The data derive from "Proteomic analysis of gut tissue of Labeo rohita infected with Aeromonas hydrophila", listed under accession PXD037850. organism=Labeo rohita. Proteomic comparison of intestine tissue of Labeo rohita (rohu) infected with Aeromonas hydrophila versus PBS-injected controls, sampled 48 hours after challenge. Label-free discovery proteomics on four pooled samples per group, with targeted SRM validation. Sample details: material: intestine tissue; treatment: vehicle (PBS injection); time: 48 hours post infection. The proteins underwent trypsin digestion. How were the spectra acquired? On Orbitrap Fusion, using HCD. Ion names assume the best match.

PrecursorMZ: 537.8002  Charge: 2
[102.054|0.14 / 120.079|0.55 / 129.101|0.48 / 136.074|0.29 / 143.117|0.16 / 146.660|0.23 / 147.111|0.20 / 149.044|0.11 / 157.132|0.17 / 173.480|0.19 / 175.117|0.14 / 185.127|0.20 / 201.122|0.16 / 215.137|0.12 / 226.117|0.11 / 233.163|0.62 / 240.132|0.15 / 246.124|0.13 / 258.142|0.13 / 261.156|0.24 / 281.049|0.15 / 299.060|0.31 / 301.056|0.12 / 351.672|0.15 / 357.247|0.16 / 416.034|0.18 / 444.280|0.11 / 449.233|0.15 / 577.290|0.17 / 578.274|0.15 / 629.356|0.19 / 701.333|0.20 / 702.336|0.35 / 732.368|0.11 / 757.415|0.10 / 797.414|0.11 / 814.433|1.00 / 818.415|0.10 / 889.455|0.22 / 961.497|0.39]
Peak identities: 120.079 (imm. F) | 129.101 (y1-H2O) | 147.111 (y1) | 233.163 (a2) | 261.156 (b2) | 357.247 (y3) | 444.280 (y4) | 629.356 (y6) | 757.415 (y7) | 797.414 (y8-NH3) | 814.433 (y8) | 961.497 (y9)
Peptide: IFGQANSPLK (confident)
Mods: none
Elemental formula: C49H79N13O14
Cleavages seen: 7 of 9
Precursor neutral mass: 1073.586 Da